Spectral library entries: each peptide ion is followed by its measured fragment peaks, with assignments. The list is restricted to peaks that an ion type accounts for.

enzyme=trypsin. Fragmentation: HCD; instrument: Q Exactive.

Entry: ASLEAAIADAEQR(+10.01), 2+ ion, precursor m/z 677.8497
101.072;18 [immonium Q],
102.056;32 [immonium E],
159.077;14 [b2],
185.128;100 [y1],
254.151;50 [b3-H2O],
272.161;41 [b3],
313.187;16 [y2],
314.171;18 [internal LEA],
513.263;71 [y4],
628.292;38 [y5],
699.334;84 [y6],
812.410;84 [y7],
883.457;89 [y8],
954.490;64 [y9]
Confidence: 99%